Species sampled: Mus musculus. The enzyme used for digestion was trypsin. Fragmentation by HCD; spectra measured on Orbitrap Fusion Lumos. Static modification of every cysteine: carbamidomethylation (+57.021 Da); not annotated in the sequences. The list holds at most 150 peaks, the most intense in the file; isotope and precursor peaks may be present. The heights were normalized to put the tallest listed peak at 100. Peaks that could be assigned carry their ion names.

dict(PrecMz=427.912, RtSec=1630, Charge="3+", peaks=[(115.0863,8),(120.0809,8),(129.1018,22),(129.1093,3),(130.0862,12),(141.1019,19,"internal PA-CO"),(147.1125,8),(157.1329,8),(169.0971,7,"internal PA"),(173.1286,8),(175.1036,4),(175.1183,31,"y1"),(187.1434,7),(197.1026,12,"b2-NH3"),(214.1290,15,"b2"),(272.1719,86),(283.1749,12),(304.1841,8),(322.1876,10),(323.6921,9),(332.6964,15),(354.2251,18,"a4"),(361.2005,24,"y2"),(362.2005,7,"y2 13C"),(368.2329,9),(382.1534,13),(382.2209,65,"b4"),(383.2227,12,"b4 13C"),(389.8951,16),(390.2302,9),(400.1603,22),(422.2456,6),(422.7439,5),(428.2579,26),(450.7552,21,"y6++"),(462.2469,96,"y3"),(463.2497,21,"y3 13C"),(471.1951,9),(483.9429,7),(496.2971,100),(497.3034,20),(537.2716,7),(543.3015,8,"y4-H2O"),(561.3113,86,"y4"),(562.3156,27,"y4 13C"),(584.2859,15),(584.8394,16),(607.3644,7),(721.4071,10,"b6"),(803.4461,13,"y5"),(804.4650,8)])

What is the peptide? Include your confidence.
GRPAPK[GG]VTWR
Chance of being right: 99%
Competing matches: none